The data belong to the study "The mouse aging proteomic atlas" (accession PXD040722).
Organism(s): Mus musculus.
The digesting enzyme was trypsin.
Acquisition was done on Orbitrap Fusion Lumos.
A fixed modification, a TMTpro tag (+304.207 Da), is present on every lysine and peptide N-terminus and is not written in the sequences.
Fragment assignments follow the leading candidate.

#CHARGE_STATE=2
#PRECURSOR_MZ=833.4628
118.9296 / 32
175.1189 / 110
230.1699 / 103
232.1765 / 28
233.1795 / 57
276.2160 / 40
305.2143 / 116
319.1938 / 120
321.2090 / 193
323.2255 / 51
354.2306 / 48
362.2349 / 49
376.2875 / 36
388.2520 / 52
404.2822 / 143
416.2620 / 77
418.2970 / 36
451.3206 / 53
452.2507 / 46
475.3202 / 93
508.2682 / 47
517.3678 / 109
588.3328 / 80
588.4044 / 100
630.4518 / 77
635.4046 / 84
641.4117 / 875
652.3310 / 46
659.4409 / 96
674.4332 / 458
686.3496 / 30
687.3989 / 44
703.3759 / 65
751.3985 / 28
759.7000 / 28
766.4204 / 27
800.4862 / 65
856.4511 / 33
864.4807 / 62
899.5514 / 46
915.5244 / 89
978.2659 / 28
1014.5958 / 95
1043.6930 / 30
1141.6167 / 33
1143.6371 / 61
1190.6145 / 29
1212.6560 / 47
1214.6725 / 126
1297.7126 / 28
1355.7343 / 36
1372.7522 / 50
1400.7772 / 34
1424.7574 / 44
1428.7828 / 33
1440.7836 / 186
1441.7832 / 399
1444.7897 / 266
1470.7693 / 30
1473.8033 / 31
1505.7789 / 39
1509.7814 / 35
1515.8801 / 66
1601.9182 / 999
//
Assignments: y(1) at 175.1189 | y(3) at 416.2620 | y(6) at 703.3759 | y(8) at 915.5244 | y(9) at 1014.5958 | y(10) at 1143.6371 | y(11) at 1214.6725 | b(1) at 452.2507 | b(3) at 652.3310 | b(4) at 751.3985 | b(5) at 864.4807 | y(6)-NH3 at 686.3496 | b(3)-CH4SO at 588.3328 | b(4)-CH4SO at 687.3989 | b(5)-CH4SO at 800.4862 | b(6)-CH4SO at 899.5514 | b(11)-H2O at 1473.8033 | cleaved tag at 305.2143
Proposed peptides:
  M[+15.9949]AEVLVTGEQLR (probable, 90%)
Modifications: oxidation on M1
Molecular formula: C65[13C]7H125N17[15N]2O23S
Explained intensity: 18%
Precursor neutral mass: 1664.911 Da
Order not fixed by the main ion series: T7-E9, Q10-L11